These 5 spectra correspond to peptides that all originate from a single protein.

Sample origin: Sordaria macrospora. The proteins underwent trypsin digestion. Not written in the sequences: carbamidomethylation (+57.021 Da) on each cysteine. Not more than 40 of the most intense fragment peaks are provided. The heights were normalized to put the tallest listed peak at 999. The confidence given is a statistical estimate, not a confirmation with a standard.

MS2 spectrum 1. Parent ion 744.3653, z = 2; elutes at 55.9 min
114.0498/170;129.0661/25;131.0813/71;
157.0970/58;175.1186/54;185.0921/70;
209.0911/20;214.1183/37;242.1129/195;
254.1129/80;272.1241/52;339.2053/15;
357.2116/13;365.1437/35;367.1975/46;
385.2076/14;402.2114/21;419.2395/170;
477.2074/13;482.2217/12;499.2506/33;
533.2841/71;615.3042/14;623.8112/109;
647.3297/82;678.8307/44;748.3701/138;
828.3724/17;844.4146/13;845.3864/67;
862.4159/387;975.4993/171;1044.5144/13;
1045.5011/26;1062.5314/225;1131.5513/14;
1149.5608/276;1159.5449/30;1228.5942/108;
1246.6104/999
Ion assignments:
157.0970: internal PS-CO
175.1186: y1
185.0921: internal PS
214.1183: a2
242.1129: b2
254.1129: internal PSS-H2O
272.1241: internal PSS
385.2076: internal PSSL
402.2114: y3-NH3
419.2395: y3
499.2506: internal PSSLN
533.2841: y4
615.3042: y11-NH3^2
623.8112: y11^2
647.3297: y5
678.8307: y12-H2O^2
748.3701: y6
845.3864: y7-NH3
862.4159: y7
975.4993: y8
1044.5144: y9-H2O
1045.5011: y9-NH3
1062.5314: y9
1131.5513: y10-H2O
1149.5608: y10
1228.5942: y11-H2O
1246.6104: y11
Putative peptide: (ac)-AQPSSLNTNNPFR 99%

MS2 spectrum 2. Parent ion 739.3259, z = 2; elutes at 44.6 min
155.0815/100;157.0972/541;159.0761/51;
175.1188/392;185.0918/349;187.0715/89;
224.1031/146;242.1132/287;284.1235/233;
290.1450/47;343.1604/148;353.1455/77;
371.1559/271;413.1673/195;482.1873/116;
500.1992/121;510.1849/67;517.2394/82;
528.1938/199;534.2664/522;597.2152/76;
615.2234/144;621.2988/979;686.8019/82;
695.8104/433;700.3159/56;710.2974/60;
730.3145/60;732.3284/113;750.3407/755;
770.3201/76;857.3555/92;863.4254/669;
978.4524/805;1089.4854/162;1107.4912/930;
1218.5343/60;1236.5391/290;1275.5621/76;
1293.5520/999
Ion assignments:
155.0815: internal PG
157.0972: a2
159.0761: internal GE-CO
175.1188: y1
185.0918: b2
187.0715: internal GE
224.1031: b3-H2O
242.1132: b3
284.1235: internal PGE
290.1450: y2
343.1604: a4
353.1455: b4-H2O
371.1559: b4
413.1673: internal PGEE
482.1873: b5-H2O
500.1992: b5
517.2394: y4-NH3
528.1938: internal PGEED
534.2664: y4
597.2152: b6-H2O
615.2234: b6
621.2988: y5
686.8019: y12-H2O^2
695.8104: y12^2
710.2974: b7-H2O
730.3145: p-H2O^2
732.3284: y6-H2O
750.3407: y6
857.3555: b8
863.4254: y7
978.4524: y8
1089.4854: y9-H2O
1107.4912: y9
1218.5343: y10-H2O
1236.5391: y10
1293.5520: y11
Putative peptide: SPGEEDLESPFDR 99%

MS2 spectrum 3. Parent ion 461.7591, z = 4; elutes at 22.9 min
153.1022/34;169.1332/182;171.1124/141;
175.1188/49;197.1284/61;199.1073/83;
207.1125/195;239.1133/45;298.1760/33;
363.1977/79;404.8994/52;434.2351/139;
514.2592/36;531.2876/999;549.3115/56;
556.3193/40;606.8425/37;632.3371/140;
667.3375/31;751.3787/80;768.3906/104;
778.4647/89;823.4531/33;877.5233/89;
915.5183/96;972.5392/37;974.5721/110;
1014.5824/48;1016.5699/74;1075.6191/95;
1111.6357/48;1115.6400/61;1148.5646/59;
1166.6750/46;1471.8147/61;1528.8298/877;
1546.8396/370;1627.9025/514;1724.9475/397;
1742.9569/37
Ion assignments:
169.1332: internal PV-CO
171.1124: a2
175.1188: y1
197.1284: internal PV
199.1073: b2
239.1133: internal HT
298.1760: b3
363.1977: y3
404.8994: b12^3
434.2351: y4
514.2592: y5-NH3
531.2876: y5
549.3115: y16^3
606.8425: b12^2
632.3371: y6
751.3787: y7-H2O
823.4531: y16^2
1075.6191: b11
1471.8147: y14-H2O
1528.8298: y15-H2O
1546.8396: y15
1627.9025: y16-H2O
1724.9475: y17-H2O
1742.9569: y17
Putative peptide: TPVGGPVRPTIHTPATSR 99%

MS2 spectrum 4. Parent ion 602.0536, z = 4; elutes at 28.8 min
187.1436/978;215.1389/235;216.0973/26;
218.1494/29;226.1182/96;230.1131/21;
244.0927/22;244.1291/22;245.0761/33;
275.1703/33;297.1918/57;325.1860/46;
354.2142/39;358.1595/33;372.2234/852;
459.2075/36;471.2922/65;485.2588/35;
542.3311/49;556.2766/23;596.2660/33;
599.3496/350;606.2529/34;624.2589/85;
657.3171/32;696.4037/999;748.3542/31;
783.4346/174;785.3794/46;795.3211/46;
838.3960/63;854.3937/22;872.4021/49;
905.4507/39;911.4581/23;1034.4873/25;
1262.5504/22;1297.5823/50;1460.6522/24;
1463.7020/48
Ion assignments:
187.1436: a2
215.1389: b2
216.0973: internal QS
218.1494: y2
226.1182: internal PGA
230.1131: internal TQ
244.0927: internal NE
245.0761: internal ED
275.1703: y3
325.1860: internal PGAV
354.2142: y4-H2O
358.1595: internal LED
372.2234: y4
459.2075: b4
471.2922: y5
542.3311: y6
599.3496: y7
657.3171: internal PKNEST
696.4037: y8
783.4346: y9
838.3960: b7
Putative peptide: TLEDLEHPKNESTQSPGAVPGAK 99%

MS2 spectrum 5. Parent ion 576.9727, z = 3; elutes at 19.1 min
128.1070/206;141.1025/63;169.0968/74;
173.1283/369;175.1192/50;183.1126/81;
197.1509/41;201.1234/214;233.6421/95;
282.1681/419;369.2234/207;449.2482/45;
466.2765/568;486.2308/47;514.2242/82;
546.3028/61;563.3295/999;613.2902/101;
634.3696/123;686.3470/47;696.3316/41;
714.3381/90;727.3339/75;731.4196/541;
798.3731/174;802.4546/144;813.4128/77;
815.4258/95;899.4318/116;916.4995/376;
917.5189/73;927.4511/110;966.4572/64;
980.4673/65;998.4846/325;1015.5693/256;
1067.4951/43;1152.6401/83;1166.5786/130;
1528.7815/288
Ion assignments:
141.1025: internal AP-CO
169.0968: internal AP
173.1283: a2
175.1192: y1
183.1126: b2-H2O
201.1234: b2
233.6421: y4^2
282.1681: y5^2
369.2234: y3
449.2482: y4-NH3
466.2765: y4
546.3028: y5-NH3
563.3295: y5
634.3696: y6
686.3470: a7
696.3316: b7-H2O
714.3381: b7
731.4196: y7
802.4546: y8
813.4128: b8
815.4258: y16^2
916.4995: y9
927.4511: b9
980.4673: b10-H2O
998.4846: b10
1015.5693: y10
1152.6401: y11
1166.5786: b12
1528.7815: y15
Putative peptide: VTSSTTHVNAPAPPPPR 99%

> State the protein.
Uncharacterized protein (SMACR_05927, A0A8S8ZYT9).

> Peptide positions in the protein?
AQPSSLNTNNPFR (2-14), TLEDLEHPKNESTQSPGAVPGAK (167-189), TPVGGPVRPTIHTPATSR (252-269), SPGEEDLESPFDR (336-348), VTSSTTHVNAPAPPPPR (443-459).

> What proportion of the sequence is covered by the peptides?
Coverage = 84/720 residues = 12%.